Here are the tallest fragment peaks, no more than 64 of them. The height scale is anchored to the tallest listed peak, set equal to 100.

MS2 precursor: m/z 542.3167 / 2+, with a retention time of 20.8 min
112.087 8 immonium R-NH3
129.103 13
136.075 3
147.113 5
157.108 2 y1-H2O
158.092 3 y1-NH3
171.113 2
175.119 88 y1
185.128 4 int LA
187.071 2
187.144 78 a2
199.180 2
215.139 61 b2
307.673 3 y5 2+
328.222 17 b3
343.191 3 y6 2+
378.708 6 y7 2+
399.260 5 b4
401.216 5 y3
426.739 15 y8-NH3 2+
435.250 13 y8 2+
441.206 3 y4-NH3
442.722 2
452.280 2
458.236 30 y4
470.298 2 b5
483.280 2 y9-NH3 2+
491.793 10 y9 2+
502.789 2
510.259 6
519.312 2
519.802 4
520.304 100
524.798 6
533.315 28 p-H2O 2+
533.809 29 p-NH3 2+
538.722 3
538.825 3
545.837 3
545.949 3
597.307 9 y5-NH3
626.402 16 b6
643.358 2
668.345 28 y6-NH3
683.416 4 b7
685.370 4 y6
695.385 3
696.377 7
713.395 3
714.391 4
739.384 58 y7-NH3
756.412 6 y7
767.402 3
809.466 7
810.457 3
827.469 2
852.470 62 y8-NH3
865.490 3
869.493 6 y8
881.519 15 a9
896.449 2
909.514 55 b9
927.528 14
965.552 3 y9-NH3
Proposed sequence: TLLAARGPER (99%)
PTMs: none; Mass error: -0.7 ppm; Explained intensity: 75%; Measured neutral mass: 1082.619 Da

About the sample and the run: Conditions of this sample: run type: standard. Fragmentation | HCD. The peptides are synthetic standards.